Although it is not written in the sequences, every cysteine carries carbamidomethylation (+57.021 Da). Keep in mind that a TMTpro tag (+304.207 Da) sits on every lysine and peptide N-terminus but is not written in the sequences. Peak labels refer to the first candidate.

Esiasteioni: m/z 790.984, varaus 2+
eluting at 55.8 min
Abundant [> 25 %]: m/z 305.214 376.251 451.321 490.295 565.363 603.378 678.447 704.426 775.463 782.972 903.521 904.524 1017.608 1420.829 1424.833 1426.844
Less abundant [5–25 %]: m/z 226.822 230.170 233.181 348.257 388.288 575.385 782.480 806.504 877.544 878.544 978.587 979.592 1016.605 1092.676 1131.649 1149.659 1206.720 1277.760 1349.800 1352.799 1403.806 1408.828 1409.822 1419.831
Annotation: tag ion 305.214, a1+ 348.257, b1+ 376.251, y1+ 451.321, b2+ 490.295, y2+ 565.363, a3+ 575.385, b3+ 603.378, y3+ 678.447, b4+ 704.426, b5+ 775.463, y4+ 806.504, y5+ 877.544, b6+ 903.521, y6+ 978.587, b7+ 1016.605
Peptide matches:
* ANLTAQINK, high, 99%
Calculated monoisotopic mass: 1579.9543 Da
Share of listed intensity explained: 42%
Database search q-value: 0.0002
Residues whose order the peaks leave open: none

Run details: Protease used: trypsin. The peptides were measured on Orbitrap Fusion Lumos.